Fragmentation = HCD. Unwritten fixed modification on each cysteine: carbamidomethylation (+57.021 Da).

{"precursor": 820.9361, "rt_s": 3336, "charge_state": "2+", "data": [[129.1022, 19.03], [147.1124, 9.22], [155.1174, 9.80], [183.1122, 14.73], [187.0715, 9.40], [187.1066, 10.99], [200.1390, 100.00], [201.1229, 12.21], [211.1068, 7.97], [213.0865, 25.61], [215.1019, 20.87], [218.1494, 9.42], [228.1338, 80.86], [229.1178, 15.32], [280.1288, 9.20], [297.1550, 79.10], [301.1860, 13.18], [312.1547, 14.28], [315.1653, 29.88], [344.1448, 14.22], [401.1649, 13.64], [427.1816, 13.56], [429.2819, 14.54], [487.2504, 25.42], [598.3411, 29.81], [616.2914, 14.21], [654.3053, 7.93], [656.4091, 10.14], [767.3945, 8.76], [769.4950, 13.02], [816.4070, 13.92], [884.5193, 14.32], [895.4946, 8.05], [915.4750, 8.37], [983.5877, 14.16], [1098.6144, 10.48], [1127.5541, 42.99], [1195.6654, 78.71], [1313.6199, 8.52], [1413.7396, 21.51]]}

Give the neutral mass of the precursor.
Mass (neutral) 1639.858 Da, computed as (m/z − 1.00728) × 2.

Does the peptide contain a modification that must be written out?
Modifications to report: none.

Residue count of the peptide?
Peptide length = 15 residues.

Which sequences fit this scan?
{"NISMPDVDLNLKGPK": "very high, 99%"}

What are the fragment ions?
200.1390 a2, 228.1338 b2, 297.1550 b3-H2O, 1195.6654 y11, 315.1653 b3, 598.3411 y11^2, 213.0865 internal PD, 1413.7396 y13, 215.1019 internal DV, 129.1022 y1-H2O, 229.1178 internal DL, 183.1122 internal IS-H2O, 429.2819 y4, 884.5193 y8, 312.1547 internal PDV, 983.5877 y9, 427.1816 internal PDVD, 301.1860 y3, 769.4950 y7, 201.1229 internal IS, 187.1066 internal DV-CO, 1098.6144 y10, 656.4091 y6, 147.1124 y1, 211.1068 b2-NH3, 654.3053 internal PDVDLN